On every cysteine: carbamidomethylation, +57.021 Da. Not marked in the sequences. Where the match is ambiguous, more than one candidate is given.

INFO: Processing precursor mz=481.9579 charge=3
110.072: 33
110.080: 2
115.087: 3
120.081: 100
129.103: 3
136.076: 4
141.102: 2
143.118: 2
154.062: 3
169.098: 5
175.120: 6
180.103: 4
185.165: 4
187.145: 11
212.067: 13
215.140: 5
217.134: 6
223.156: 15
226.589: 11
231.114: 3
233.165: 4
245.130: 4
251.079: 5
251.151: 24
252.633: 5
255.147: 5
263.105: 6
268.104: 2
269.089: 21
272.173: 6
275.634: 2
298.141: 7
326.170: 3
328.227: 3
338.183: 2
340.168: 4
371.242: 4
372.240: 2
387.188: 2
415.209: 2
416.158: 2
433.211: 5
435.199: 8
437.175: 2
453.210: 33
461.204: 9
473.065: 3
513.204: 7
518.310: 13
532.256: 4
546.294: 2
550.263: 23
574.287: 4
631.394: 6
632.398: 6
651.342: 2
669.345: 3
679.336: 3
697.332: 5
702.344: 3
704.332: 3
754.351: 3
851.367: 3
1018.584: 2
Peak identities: 175.12 -> y(1) +R; 272.17 -> y(2) +P; 371.24 -> y(3) +V; 518.31 -> y(4) +F; 631.39 -> y(5) +I; 215.14 -> b(2) +TL; 328.23 -> b(3) +L; 255.15 -> y(2)-NH3; 187.15 -> a(2); 387.19 -> internal VTDA; 120.08 -> immonium F
Peptide: TLLVTDAVIFVPR - secure
Molecular formula: C68H114N16O18
Intensity explained: 32%
Cleavages seen: 7 of 12
Stretches of unproven order: T1-L2, V4-V8

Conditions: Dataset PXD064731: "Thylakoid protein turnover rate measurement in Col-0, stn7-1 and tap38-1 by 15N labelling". The material is from Arabidopsis thaliana. Recorded for this sample: strain: Col-0; genotype: wild type; treatment: 15N metabolic labelling. The protease here was trypsin. Recorded with HCD fragmentation (instrument: Orbitrap Exploris 240).